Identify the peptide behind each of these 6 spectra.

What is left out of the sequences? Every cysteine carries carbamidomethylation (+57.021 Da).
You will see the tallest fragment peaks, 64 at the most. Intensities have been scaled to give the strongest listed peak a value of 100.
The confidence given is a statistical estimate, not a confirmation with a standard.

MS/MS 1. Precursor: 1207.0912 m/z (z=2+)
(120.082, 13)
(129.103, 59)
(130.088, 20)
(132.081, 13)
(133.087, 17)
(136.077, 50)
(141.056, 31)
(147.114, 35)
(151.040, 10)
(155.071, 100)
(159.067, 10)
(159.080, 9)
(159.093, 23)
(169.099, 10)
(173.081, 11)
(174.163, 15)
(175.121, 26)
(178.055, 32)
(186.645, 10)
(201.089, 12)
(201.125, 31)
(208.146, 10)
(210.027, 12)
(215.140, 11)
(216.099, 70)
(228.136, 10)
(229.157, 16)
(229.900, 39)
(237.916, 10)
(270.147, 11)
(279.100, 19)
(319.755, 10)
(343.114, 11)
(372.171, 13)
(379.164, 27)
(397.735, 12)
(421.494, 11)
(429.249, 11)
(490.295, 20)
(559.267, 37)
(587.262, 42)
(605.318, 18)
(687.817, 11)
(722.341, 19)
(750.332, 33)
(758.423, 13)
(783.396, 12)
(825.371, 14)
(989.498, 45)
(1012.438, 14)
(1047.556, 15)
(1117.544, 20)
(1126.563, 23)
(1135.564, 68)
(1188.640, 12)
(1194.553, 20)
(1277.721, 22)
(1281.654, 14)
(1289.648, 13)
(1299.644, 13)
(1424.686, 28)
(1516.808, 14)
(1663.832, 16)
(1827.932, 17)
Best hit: SQYAHYFDLSLVNNGVDETLK 0.90
Elemental formula: C108H161N27O36 | Intensity explained: 38% | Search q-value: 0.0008 | Species: Homo sapiens
Annotation:
(120.082, 13) "F immonium"
(129.103, 59) "y_1-H2O"
(130.088, 20) "y_1-NH3"
(132.081, 13) "n/a"
(133.087, 17) "n/a"
(136.077, 50) "Y immonium"
(141.056, 31) "n/a"
(147.114, 35) "y_1"
(151.040, 10) "n/a"
(155.071, 100) "n/a"
(159.067, 10) "n/a"
(159.080, 9) "n/a"
(159.093, 23) "n/a"
(169.099, 10) "n/a"
(173.081, 11) "n/a"
(174.163, 15) "n/a"
(175.121, 26) "n/a"
(178.055, 32) "n/a"
(186.645, 10) "n/a"
(201.089, 12) "n/a"
(201.125, 31) "n/a"
(208.146, 10) "n/a"
(210.027, 12) "n/a"
(215.140, 11) "n/a"
(216.099, 70) "b_2"
(228.136, 10) "n/a"
(229.157, 16) "n/a"
(229.900, 39) "n/a"
(237.916, 10) "n/a"
(270.147, 11) "n/a"
(279.100, 19) "n/a"
(319.755, 10) "n/a"
(343.114, 11) "n/a"
(372.171, 13) "int YAH"
(379.164, 27) "b_3"
(397.735, 12) "n/a"
(421.494, 11) "n/a"
(429.249, 11) "n/a"
(490.295, 20) "y_4"
(559.267, 37) "a_5"
(587.262, 42) "b_5"
(605.318, 18) "y_5"
(687.817, 11) "n/a"
(722.341, 19) "n/a"
(750.332, 33) "b_6"
(758.423, 13) "n/a"
(783.396, 12) "n/a"
(825.371, 14) "n/a"
(989.498, 45) "y_9"
(1012.438, 14) "b_8"
(1047.556, 15) "n/a"
(1117.544, 20) "n/a"
(1126.563, 23) "n/a"
(1135.564, 68) "n/a"
(1188.640, 12) "n/a"
(1194.553, 20) "n/a"
(1277.721, 22) "n/a"
(1281.654, 14) "n/a"
(1289.648, 13) "n/a"
(1299.644, 13) "n/a"
(1424.686, 28) "b_12"
(1516.808, 14) "y_14"
(1663.832, 16) "n/a"
(1827.932, 17) "n/a"

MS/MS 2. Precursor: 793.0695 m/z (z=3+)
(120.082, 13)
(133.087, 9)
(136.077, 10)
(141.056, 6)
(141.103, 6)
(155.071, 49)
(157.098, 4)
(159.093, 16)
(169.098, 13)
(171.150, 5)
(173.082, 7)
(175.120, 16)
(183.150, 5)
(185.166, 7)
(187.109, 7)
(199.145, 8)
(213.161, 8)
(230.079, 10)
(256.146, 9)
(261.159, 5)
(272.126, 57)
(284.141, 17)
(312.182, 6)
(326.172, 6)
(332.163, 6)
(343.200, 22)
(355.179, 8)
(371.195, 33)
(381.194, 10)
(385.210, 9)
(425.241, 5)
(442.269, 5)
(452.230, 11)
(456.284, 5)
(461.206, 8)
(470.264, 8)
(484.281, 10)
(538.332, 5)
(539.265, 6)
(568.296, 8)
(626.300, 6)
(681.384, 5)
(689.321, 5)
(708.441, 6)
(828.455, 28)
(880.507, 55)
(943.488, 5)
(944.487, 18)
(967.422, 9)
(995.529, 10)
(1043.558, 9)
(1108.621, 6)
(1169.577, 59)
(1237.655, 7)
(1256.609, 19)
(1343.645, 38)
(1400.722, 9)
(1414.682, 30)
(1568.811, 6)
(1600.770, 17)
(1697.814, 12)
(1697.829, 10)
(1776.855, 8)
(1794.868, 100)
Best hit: VGDVVLPPWASSPEDFIQQHR 0.99
Elemental formula: C108H161N29O32 | Intensity explained: 65% | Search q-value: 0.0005 | Species: Homo sapiens
Annotation:
(120.082, 13) "F immonium"
(133.087, 9) "n/a"
(136.077, 10) "n/a"
(141.056, 6) "n/a"
(141.103, 6) "n/a"
(155.071, 49) "n/a"
(157.098, 4) "b_2"
(159.093, 16) "W immonium"
(169.098, 13) "n/a"
(171.150, 5) "int VV-CO"
(173.082, 7) "n/a"
(175.120, 16) "y_1"
(183.150, 5) "n/a"
(185.166, 7) "int VL-CO"
(187.109, 7) "n/a"
(199.145, 8) "int VV"
(213.161, 8) "int VL"
(230.079, 10) "n/a"
(256.146, 9) "int PW-CO"
(261.159, 5) "n/a"
(272.126, 57) "b_3"
(284.141, 17) "int PW"
(312.182, 6) "y_2"
(326.172, 6) "n/a"
(332.163, 6) "n/a"
(343.200, 22) "a_4"
(355.179, 8) "int PWA"
(371.195, 33) "b_4"
(381.194, 10) "int PPW"
(385.210, 9) "n/a"
(425.241, 5) "n/a"
(442.269, 5) "a_5"
(452.230, 11) "int PPWA"
(456.284, 5) "n/a"
(461.206, 8) "n/a"
(470.264, 8) "b_5"
(484.281, 10) "n/a"
(538.332, 5) "n/a"
(539.265, 6) "int PPWAS"
(568.296, 8) "y_4"
(626.300, 6) "int PPWASS"
(681.384, 5) "y_5"
(689.321, 5) "n/a"
(708.441, 6) "n/a"
(828.455, 28) "y_6"
(880.507, 55) "n/a"
(943.488, 5) "y_7"
(944.487, 18) "n/a"
(967.422, 9) "n/a"
(995.529, 10) "n/a"
(1043.558, 9) "n/a"
(1108.621, 6) "n/a"
(1169.577, 59) "y_9"
(1237.655, 7) "n/a"
(1256.609, 19) "y_10"
(1343.645, 38) "y_11"
(1400.722, 9) "n/a"
(1414.682, 30) "y_12"
(1568.811, 6) "n/a"
(1600.770, 17) "y_13"
(1697.814, 12) "y_14"
(1697.829, 10) "n/a"
(1776.855, 8) "y_15-H2O"
(1794.868, 100) "y_15"

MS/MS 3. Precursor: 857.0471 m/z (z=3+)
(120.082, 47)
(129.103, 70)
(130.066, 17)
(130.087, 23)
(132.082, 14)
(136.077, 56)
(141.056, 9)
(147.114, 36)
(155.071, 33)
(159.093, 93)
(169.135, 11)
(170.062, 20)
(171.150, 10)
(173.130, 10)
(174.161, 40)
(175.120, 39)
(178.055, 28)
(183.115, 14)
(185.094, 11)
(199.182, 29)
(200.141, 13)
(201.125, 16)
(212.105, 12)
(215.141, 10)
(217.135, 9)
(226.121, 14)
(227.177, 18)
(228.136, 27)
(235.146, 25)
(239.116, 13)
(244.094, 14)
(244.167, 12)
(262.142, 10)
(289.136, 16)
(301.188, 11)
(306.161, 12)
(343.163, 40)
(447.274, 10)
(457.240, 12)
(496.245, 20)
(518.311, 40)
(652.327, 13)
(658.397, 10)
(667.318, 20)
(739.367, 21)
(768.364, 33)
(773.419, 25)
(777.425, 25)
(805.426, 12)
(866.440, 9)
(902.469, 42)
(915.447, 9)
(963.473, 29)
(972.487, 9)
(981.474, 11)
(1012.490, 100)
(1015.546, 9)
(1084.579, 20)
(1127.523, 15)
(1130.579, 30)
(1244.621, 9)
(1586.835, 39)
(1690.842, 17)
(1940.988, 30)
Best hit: YVPGSASM(ox)GTTM(ox)AGVDPFTGNSAYR 0.90
Elemental formula: C109H165N29O39S2 | Intensity explained: 29% | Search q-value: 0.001 | Species: Homo sapiens
Annotation:
(120.082, 47) "F immonium"
(129.103, 70) "n/a"
(130.066, 17) "n/a"
(130.087, 23) "n/a"
(132.082, 14) "n/a"
(136.077, 56) "Y immonium"
(141.056, 9) "n/a"
(147.114, 36) "n/a"
(155.071, 33) "n/a"
(159.093, 93) "n/a"
(169.135, 11) "n/a"
(170.062, 20) "n/a"
(171.150, 10) "n/a"
(173.130, 10) "n/a"
(174.161, 40) "n/a"
(175.120, 39) "y_1"
(178.055, 28) "n/a"
(183.115, 14) "n/a"
(185.094, 11) "n/a"
(199.182, 29) "n/a"
(200.141, 13) "n/a"
(201.125, 16) "n/a"
(212.105, 12) "n/a"
(215.141, 10) "n/a"
(217.135, 9) "n/a"
(226.121, 14) "n/a"
(227.177, 18) "n/a"
(228.136, 27) "int AGV"
(235.146, 25) "a_2"
(239.116, 13) "n/a"
(244.094, 14) "n/a"
(244.167, 12) "n/a"
(262.142, 10) "n/a"
(289.136, 16) "n/a"
(301.188, 11) "n/a"
(306.161, 12) "n/a"
(343.163, 40) "int AGVD"
(447.274, 10) "n/a"
(457.240, 12) "n/a"
(496.245, 20) "y_4"
(518.311, 40) "n/a"
(652.327, 13) "n/a"
(658.397, 10) "n/a"
(667.318, 20) "y_6"
(739.367, 21) "n/a"
(768.364, 33) "y_7"
(773.419, 25) "n/a"
(777.425, 25) "n/a"
(805.426, 12) "n/a"
(866.440, 9) "n/a"
(902.469, 42) "n/a"
(915.447, 9) "y_8"
(963.473, 29) "n/a"
(972.487, 9) "n/a"
(981.474, 11) "n/a"
(1012.490, 100) "y_9"
(1015.546, 9) "n/a"
(1084.579, 20) "n/a"
(1127.523, 15) "y_10"
(1130.579, 30) "n/a"
(1244.621, 9) "n/a"
(1586.835, 39) "n/a"
(1690.842, 17) "n/a"
(1940.988, 30) "n/a"

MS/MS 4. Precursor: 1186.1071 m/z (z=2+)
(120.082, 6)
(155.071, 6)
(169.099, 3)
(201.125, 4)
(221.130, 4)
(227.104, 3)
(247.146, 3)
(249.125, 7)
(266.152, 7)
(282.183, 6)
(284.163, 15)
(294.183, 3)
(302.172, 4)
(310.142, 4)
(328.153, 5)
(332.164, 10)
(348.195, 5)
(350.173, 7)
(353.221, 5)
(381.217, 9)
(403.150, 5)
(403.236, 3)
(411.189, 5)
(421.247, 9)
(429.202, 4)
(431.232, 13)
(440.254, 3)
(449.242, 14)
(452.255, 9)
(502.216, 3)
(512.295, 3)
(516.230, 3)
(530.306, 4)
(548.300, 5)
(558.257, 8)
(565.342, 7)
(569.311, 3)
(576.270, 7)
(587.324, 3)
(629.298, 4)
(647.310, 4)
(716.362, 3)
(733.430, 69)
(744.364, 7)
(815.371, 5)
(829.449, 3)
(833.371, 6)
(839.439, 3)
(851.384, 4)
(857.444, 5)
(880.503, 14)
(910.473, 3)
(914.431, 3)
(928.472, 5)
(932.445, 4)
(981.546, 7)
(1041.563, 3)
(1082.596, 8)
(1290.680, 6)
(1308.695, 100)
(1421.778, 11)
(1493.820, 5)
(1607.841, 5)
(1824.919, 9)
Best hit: VTTFVSEDALPETTFPALASFK 0.99
Elemental formula: C110H167N23O35 | Intensity explained: 77% | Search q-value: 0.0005 | Species: Homo sapiens
Annotation:
(120.082, 6) "F immonium"
(155.071, 6) "n/a"
(169.099, 3) "int PA"
(201.125, 4) "b_2"
(221.130, 4) "int TF-CO"
(227.104, 3) "int PE"
(247.146, 3) "int FV"
(249.125, 7) "int TF"
(266.152, 7) "n/a"
(282.183, 6) "int ALP"
(284.163, 15) "b_3-H2O"
(294.183, 3) "y_2"
(302.172, 4) "b_3"
(310.142, 4) "int PET-H2O"
(328.153, 5) "int PET"
(332.164, 10) "int TTF-H2O"
(348.195, 5) "int TFV"
(350.173, 7) "int TTF"
(353.221, 5) "int PALA"
(381.217, 9) "y_3"
(403.150, 5) "int SEDA"
(403.236, 3) "n/a"
(411.189, 5) "n/a"
(421.247, 9) "a_4"
(429.202, 4) "int EDAL"
(431.232, 13) "b_4-H2O"
(440.254, 3) "int PALAS"
(449.242, 14) "b_4"
(452.255, 9) "y_4"
(502.216, 3) "n/a"
(512.295, 3) "n/a"
(516.230, 3) "n/a"
(530.306, 4) "b_5-H2O"
(548.300, 5) "n/a"
(558.257, 8) "n/a"
(565.342, 7) "y_5"
(569.311, 3) "n/a"
(576.270, 7) "int PETTF"
(587.324, 3) "int PALASF"
(629.298, 4) "n/a"
(647.310, 4) "n/a"
(716.362, 3) "n/a"
(733.430, 69) "y_7"
(744.364, 7) "n/a"
(815.371, 5) "n/a"
(829.449, 3) "n/a"
(833.371, 6) "n/a"
(839.439, 3) "n/a"
(851.384, 4) "n/a"
(857.444, 5) "n/a"
(880.503, 14) "y_8"
(910.473, 3) "n/a"
(914.431, 3) "n/a"
(928.472, 5) "n/a"
(932.445, 4) "b_9-H2O"
(981.546, 7) "y_9"
(1041.563, 3) "n/a"
(1082.596, 8) "y_10"
(1290.680, 6) "y_12-H2O"
(1308.695, 100) "y_12"
(1421.778, 11) "y_13"
(1493.820, 5) "n/a"
(1607.841, 5) "y_15"
(1824.919, 9) "n/a"

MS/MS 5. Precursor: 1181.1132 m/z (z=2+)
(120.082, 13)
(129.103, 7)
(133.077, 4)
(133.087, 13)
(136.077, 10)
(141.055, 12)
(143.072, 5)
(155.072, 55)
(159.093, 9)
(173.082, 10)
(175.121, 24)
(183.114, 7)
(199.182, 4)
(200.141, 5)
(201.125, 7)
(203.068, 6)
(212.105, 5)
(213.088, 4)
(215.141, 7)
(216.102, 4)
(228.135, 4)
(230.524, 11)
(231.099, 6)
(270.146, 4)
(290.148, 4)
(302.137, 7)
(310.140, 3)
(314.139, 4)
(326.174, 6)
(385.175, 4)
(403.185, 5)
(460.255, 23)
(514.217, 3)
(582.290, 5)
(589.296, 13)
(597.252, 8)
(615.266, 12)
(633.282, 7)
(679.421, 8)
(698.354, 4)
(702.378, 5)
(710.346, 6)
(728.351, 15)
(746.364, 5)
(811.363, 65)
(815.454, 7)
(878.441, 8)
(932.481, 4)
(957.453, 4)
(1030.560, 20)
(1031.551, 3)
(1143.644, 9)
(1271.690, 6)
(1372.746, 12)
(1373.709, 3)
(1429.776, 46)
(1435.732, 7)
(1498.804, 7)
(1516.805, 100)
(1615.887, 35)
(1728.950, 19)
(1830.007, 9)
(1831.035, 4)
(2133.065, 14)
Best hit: SDVTETLVSGTQLSQLIEGLDR 0.99
Elemental formula: C99H169N27O39 | Intensity explained: 56% | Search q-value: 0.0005 | Species: Homo sapiens
Annotation:
(120.082, 13) "n/a"
(129.103, 7) "n/a"
(133.077, 4) "n/a"
(133.087, 13) "n/a"
(136.077, 10) "n/a"
(141.055, 12) "n/a"
(143.072, 5) "n/a"
(155.072, 55) "n/a"
(159.093, 9) "n/a"
(173.082, 10) "n/a"
(175.121, 24) "y_1"
(183.114, 7) "int VT-H2O"
(199.182, 4) "n/a"
(200.141, 5) "n/a"
(201.125, 7) "int VT"
(203.068, 6) "b_2"
(212.105, 5) "n/a"
(213.088, 4) "int TE-H2O"
(215.141, 7) "int TL"
(216.102, 4) "n/a"
(228.135, 4) "n/a"
(230.524, 11) "n/a"
(231.099, 6) "int TE"
(270.146, 4) "n/a"
(290.148, 4) "y_2"
(302.137, 7) "b_3"
(310.140, 3) "n/a"
(314.139, 4) "n/a"
(326.174, 6) "n/a"
(385.175, 4) "b_4-H2O"
(403.185, 5) "b_4"
(460.255, 23) "y_4"
(514.217, 3) "b_5-H2O"
(582.290, 5) "n/a"
(589.296, 13) "y_5"
(597.252, 8) "n/a"
(615.266, 12) "b_6-H2O"
(633.282, 7) "b_6"
(679.421, 8) "n/a"
(698.354, 4) "n/a"
(702.378, 5) "y_6"
(710.346, 6) "n/a"
(728.351, 15) "b_7-H2O"
(746.364, 5) "b_7"
(811.363, 65) "n/a"
(815.454, 7) "n/a"
(878.441, 8) "n/a"
(932.481, 4) "n/a"
(957.453, 4) "n/a"
(1030.560, 20) "y_9"
(1031.551, 3) "n/a"
(1143.644, 9) "y_10"
(1271.690, 6) "y_11"
(1372.746, 12) "y_12"
(1373.709, 3) "n/a"
(1429.776, 46) "y_13"
(1435.732, 7) "n/a"
(1498.804, 7) "y_14-H2O"
(1516.805, 100) "y_14"
(1615.887, 35) "y_15"
(1728.950, 19) "y_16"
(1830.007, 9) "y_17"
(1831.035, 4) "n/a"
(2133.065, 14) "n/a"

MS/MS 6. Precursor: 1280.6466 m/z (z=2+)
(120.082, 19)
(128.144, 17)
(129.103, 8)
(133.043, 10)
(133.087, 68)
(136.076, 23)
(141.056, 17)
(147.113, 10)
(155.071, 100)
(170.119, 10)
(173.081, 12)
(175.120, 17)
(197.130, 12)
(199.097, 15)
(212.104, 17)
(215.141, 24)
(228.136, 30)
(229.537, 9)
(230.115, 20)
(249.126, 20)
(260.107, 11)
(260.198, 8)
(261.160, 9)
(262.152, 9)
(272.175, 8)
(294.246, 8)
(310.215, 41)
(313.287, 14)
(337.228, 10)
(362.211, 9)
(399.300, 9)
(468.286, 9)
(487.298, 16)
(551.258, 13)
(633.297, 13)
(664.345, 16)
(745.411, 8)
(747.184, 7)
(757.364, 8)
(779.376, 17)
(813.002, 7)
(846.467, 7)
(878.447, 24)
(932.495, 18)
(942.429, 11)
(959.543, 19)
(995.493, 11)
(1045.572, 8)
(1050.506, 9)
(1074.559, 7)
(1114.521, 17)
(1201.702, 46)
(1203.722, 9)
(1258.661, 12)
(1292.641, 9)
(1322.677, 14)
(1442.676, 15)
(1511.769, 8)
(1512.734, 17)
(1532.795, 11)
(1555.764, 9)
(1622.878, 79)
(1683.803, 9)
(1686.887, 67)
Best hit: LTLVCESAPGPITM(ox)DLTGDLEALK 0.90
Elemental formula: C110H186N26O39S2 | Intensity explained: 29% | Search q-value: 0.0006 | Species: Homo sapiens
Annotation:
(120.082, 19) "n/a"
(128.144, 17) "n/a"
(129.103, 8) "y_1-H2O"
(133.043, 10) "C(cam) immonium"
(133.087, 68) "n/a"
(136.076, 23) "n/a"
(141.056, 17) "n/a"
(147.113, 10) "y_1"
(155.071, 100) "n/a"
(170.119, 10) "n/a"
(173.081, 12) "n/a"
(175.120, 17) "n/a"
(197.130, 12) "b_2-H2O"
(199.097, 15) "n/a"
(212.104, 17) "n/a"
(215.141, 24) "b_2"
(228.136, 30) "n/a"
(229.537, 9) "n/a"
(230.115, 20) "n/a"
(249.126, 20) "n/a"
(260.107, 11) "n/a"
(260.198, 8) "y_2"
(261.160, 9) "n/a"
(262.152, 9) "n/a"
(272.175, 8) "n/a"
(294.246, 8) "n/a"
(310.215, 41) "b_3-H2O"
(313.287, 14) "n/a"
(337.228, 10) "n/a"
(362.211, 9) "n/a"
(399.300, 9) "n/a"
(468.286, 9) "n/a"
(487.298, 16) "n/a"
(551.258, 13) "n/a"
(633.297, 13) "n/a"
(664.345, 16) "n/a"
(745.411, 8) "y_7"
(747.184, 7) "n/a"
(757.364, 8) "n/a"
(779.376, 17) "n/a"
(813.002, 7) "n/a"
(846.467, 7) "y_8"
(878.447, 24) "n/a"
(932.495, 18) "n/a"
(942.429, 11) "n/a"
(959.543, 19) "y_9"
(995.493, 11) "n/a"
(1045.572, 8) "n/a"
(1050.506, 9) "n/a"
(1074.559, 7) "y_10"
(1114.521, 17) "n/a"
(1201.702, 46) "n/a"
(1203.722, 9) "n/a"
(1258.661, 12) "y_12-CH4SO"
(1292.641, 9) "n/a"
(1322.677, 14) "y_12"
(1442.676, 15) "n/a"
(1511.769, 8) "n/a"
(1512.734, 17) "n/a"
(1532.795, 11) "y_14"
(1555.764, 9) "n/a"
(1622.878, 79) "y_16-CH4SO"
(1683.803, 9) "n/a"
(1686.887, 67) "y_16"

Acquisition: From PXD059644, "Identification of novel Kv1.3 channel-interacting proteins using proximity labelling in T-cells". The sample derives from Homo sapiens. Cells labelled with 200 µM biotin for 1 h, lysed in 8 M urea; streptavidin affinity purification or bulk lysate; trypsin/LysC digestion, HLB desalting; Evosep LC (30 samples/day), Q Exactive Plus, label-free DDA. Digestion protease: trypsin. The software merged each recognised isotope cluster into one peak at charge 1.